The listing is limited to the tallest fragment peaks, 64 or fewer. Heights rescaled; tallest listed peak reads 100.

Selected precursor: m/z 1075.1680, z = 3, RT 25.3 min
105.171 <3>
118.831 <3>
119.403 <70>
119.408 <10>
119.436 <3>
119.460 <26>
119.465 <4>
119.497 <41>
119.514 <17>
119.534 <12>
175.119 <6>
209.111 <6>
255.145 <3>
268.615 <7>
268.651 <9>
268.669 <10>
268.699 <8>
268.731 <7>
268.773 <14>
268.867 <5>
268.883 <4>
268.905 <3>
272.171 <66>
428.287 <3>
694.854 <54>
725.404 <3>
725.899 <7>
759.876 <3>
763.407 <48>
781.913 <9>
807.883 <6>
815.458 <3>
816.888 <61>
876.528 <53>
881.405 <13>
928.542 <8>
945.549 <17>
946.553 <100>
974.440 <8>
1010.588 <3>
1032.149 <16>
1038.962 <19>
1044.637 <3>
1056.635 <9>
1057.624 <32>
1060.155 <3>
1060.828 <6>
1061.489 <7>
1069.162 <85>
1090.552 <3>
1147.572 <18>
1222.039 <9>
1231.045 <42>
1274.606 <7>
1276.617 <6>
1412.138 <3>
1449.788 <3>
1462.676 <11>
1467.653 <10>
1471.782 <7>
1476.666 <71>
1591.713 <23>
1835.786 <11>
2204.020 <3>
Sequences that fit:
1. ERRPGGAGGPPIQDEDEGEEGPTEPPPAEPR - good
Mods: none | Theoretical neutral mass: 3222.4814 Da | Precursor error: +0.2 ppm | Intensity explained: 52% | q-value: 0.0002 | From protein: Protein phosphatase 1 regulatory subunit 12C (PPP1R12C, Q9BZL4) | Neutral mass: 3222.482 Da
Annotation: 1069.162 precursor-H2O 3+; 1476.666 b29 2+; 272.171 y2; 816.888 b16 2+; 694.854 b14 2+; 763.407 y7; 1231.045 b24 2+; 1591.713 y15; 1038.962 b20 2+; 1147.572 y11; 1032.149 y30 3+; 881.405 b17 2+; 1462.676 y14; 1835.786 y17; 1467.653 b29-H2O 2+; 1222.039 y23 2+; 974.440 b19 2+; 807.883 b16-H2O 2+; 1276.617 y12; 175.119 y1; 1090.552 y10; 255.145 y2-NH3; 1412.138 b28 2+

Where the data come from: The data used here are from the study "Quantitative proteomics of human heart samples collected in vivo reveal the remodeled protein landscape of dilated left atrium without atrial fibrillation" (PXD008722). Organism: Homo sapiens. The sample: material: right atrium biopsy; clinical group: mitral valve regurgitation; fraction: 5. The proteins were cleaved with trypsin. Acquired on Q Exactive with HCD.